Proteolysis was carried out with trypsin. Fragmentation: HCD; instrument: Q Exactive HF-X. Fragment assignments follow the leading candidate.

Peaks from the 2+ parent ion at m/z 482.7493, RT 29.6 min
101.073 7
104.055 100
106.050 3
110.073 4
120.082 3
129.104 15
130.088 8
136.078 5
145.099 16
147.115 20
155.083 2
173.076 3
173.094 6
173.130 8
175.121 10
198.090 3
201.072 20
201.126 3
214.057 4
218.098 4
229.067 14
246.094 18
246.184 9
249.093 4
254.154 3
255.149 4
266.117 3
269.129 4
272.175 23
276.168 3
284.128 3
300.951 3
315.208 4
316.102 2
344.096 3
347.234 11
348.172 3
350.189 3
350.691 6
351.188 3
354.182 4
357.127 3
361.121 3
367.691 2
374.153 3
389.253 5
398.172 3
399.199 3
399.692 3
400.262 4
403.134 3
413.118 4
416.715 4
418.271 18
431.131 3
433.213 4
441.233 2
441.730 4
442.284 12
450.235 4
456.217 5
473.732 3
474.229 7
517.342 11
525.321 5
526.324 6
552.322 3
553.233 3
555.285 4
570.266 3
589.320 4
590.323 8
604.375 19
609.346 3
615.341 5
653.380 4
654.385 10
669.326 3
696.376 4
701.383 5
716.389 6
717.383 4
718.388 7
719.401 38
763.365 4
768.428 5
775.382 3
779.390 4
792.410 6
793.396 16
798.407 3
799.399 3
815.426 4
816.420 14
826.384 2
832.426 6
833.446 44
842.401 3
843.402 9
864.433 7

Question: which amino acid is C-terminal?
That is lysine (K).

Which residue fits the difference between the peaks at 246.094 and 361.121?
A gap of 115.027 fits aspartate (D), residue mass 115.027.

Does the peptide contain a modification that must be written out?
No reportable modification.

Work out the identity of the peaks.
Imm-M at 104.06, y1-H2O at 129.10, y1-NH3 at 130.09, internal AT-CO at 145.10, y1 at 147.12, internal AT-H2O at 155.08, internal AT at 173.09, y4-NH3++ at 201.13, a2 at 218.10, b2-NH3 at 229.07, b2 at 246.09, y2 at 246.18, b3-NH3 at 344.10, y3 at 347.23, b3 at 361.12, y4-H2O at 400.26, y4 at 418.27, b4-NH3 at 431.13, y5 at 517.34, y6 at 604.38, y7 at 719.40, y8-NH3 at 816.42, y8 at 833.45

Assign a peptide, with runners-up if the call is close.
1) MNDSVATVK (confidence 99%)

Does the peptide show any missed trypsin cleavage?
None present.

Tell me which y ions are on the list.
y1, y2, y3, y4, y5, y6, y7 and y8.

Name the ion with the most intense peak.
The ion Imm-M gives the peak at m/z 104.055; it corresponds to the immonium ion of methionine.

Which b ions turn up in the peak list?
b2 and b3.